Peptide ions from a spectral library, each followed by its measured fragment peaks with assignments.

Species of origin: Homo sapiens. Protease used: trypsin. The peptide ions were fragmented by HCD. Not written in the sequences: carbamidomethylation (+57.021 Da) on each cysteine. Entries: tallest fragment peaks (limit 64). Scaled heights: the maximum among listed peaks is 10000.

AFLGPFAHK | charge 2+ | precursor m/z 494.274
mz 100.253 intensity 124, mz 110.071 intensity 533 = imm H, mz 113.370 intensity 133
mz 120.081 intensity 6138 = imm F, mz 130.086 intensity 229 = y1-NH3, mz 136.075 intensity 126
mz 147.113 intensity 562 = y1, mz 155.082 intensity 201 = internal GP, mz 156.077 intensity 241
mz 171.114 intensity 384 = internal LG, mz 178.087 intensity 467, mz 191.118 intensity 10000 = a2
mz 209.104 intensity 421 = internal AH, mz 217.133 intensity 182, mz 219.113 intensity 6216 = b2
mz 233.165 intensity 1132 = internal FL-CO, mz 234.812 intensity 124, mz 257.204 intensity 149
mz 261.161 intensity 380 = internal FL, mz 266.162 intensity 588 = y2-H2O, mz 284.172 intensity 2605 = y2
mz 291.166 intensity 229, mz 300.169 intensity 1103 = y5(2+), mz 302.151 intensity 202 = internal GPF
mz 316.164 intensity 185 = internal PFA, mz 325.156 intensity 219, mz 328.679 intensity 887 = y6(2+)
mz 332.197 intensity 257 = b3, mz 345.192 intensity 136, mz 355.209 intensity 1075 = y3
mz 373.187 intensity 356 = internal GPFA, mz 385.221 intensity 844 = y7(2+), mz 391.679 intensity 142
mz 411.211 intensity 136, mz 423.443 intensity 121, mz 425.230 intensity 302
mz 453.227 intensity 332 = internal PFAH, mz 458.280 intensity 179, mz 458.752 intensity 268 = y8(2+)
mz 459.700 intensity 124, mz 482.251 intensity 634, mz 502.275 intensity 447 = y4
mz 510.247 intensity 1182, mz 528.258 intensity 471, mz 554.997 intensity 123
mz 581.316 intensity 310, mz 595.338 intensity 467, mz 599.331 intensity 2247 = y5
mz 623.327 intensity 555, mz 634.278 intensity 496, mz 635.292 intensity 129
mz 638.338 intensity 473, mz 641.342 intensity 226, mz 656.352 intensity 7720 = y6
mz 702.387 intensity 145, mz 708.207 intensity 133, mz 751.428 intensity 274
mz 766.817 intensity 131, mz 769.436 intensity 5190 = y7, mz 781.349 intensity 341
mz 819.031 intensity 123, mz 849.640 intensity 124, mz 893.351 intensity 126
mz 916.507 intensity 368 = y8
P(correct): 99%